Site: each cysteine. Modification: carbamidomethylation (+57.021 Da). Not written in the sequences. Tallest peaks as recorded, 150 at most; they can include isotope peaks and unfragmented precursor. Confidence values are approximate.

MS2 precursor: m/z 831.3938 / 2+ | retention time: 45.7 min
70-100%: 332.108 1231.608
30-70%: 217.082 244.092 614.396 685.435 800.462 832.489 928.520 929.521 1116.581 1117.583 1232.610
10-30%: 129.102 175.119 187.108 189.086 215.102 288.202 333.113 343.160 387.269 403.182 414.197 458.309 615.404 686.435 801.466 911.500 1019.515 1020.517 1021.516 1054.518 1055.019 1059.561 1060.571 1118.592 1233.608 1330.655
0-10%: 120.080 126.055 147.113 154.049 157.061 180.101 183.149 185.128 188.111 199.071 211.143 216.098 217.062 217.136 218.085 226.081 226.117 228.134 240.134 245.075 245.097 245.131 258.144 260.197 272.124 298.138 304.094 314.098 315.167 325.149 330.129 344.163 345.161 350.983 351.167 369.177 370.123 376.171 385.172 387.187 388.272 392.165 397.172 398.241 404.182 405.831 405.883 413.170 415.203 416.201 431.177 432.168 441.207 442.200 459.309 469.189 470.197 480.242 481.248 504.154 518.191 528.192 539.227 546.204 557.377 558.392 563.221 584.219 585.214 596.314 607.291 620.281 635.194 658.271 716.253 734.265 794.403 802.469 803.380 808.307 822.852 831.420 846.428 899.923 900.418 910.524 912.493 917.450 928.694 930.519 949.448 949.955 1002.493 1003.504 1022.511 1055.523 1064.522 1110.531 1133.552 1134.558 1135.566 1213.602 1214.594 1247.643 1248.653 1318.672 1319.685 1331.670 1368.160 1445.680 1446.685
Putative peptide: SEDVDGMQDAGVAVLR (confidence 99%)
Molecular formula: C67H112N20O27S; Precursor error: +0.2 ppm; Share of listed intensity explained: 70%; Backbone bonds with an ion: 14 of 15; Protein match: UDP-glucose:glycoprotein glucosyltransferase 1 (UGGT1, Q9NYU2); Residues: 538-553; Observed mass: 1660.773 Da; Order not shown by the fragments: S1-E2
Identified fragments: 175.119 is y1, 187.108 is int(DV-CO), 188.111 is int(DV-CO) M+1, 189.086 is a2, 199.071 is b2-H2O, 215.102 is int(DV), 216.098 is int(QD-CO), 217.082 is b2, 218.085 is b2 M+1, 228.134 is int(AGV), 244.092 is int(QD), 245.075 is int(ED), 245.097 is int(QD) M+1, 272.124 is int(VDG), 288.202 is y2, 304.094 is int(DGM), 314.098 is b3-H2O, 330.129 is int(DVD), 332.108 is b3, 333.113 is b3 M+1, 343.160 is int(DAGV), 344.163 is int(DAGV) M+1, 387.269 is y3, 388.272 is y3 M+1, 403.182 is a4, 404.182 is a4 M+1, 413.170 is b4-H2O, 431.177 is b4, 458.309 is y4, 459.309 is y4 M+1, 528.192 is b5-H2O, 546.204 is b5, 557.377 is y5, 585.214 is b6-H2O, 614.396 is y6, 615.404 is y6 M+1, 685.435 is y7, 686.435 is y7 M+1, 716.253 is b7-H2O, 734.265 is b7, 800.462 is y8, 801.466 is y8 M+1, 802.469 is y8 M+2, 911.500 is y9-NH3, 928.520 is y9, 929.521 is y9 M+1, 930.519 is y9 M+2, 1059.561 is y10, 1060.571 is y10 M+1, 1116.581 is y11, 1117.583 is y11 M+1, 1118.592 is y11 M+2, 1213.602 is y12-H2O, 1231.608 is y12, 1232.610 is y12 M+1, 1233.608 is y12 M+2

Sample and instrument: Origin (species): Homo sapiens. The data were collected using HCD fragmentation.